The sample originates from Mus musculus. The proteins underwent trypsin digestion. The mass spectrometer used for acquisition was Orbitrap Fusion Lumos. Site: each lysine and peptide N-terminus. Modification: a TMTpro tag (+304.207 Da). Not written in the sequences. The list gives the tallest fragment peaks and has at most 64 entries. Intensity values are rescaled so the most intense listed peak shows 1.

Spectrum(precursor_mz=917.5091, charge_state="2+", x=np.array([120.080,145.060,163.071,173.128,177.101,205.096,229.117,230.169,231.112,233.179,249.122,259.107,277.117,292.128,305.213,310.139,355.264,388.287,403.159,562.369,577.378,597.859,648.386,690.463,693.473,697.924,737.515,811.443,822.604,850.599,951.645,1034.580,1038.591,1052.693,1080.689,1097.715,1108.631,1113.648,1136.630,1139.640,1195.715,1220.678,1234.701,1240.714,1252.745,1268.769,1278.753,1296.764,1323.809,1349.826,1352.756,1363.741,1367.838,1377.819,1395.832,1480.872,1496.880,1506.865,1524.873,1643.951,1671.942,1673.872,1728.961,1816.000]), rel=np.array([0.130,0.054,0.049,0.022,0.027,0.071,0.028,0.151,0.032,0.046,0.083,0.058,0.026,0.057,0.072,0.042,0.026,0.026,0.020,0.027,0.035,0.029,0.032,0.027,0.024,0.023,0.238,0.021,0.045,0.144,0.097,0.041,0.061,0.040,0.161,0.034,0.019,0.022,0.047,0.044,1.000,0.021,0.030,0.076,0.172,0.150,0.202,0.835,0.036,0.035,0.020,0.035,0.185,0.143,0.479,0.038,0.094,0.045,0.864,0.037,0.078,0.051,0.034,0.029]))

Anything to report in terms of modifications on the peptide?
The answer is no.

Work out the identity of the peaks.
  163.071 y2
  310.139 y3
  737.515 b1
  850.599 b2
  951.645 b3
  1080.689 b4
  1195.715 b5
  1296.764 b6
  1395.832 b7
  1524.873 b8
  1671.942 b9
  1728.961 b10
  145.060 y2-H2O
  292.128 y3-H2O
  1278.753 b6-H2O
  1377.819 b7-H2O
  1506.865 b8-H2O
  822.604 a2
  1052.693 a4
  1268.769 a6
  1367.838 a7
  1496.880 a8
  1643.951 a9
  177.101 FG-CO internal
  205.096 FG internal
  229.117 VE internal
  249.122 EF-CO internal
  259.107 EF-H2O internal
  277.117 EF internal
  120.080 immonium F
  305.213 whole tag

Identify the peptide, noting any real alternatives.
{"KITEDTVEFGS": "very high"}

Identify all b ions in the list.
b1, b2, b3, b4, b5, b6, b7, b8, b9 and b10.

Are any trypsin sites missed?
Yes: after K1 (1 in all).

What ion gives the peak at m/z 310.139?
m/z 310.139 is identified as y3, representing the last 3 residues (FGS), charge 1+.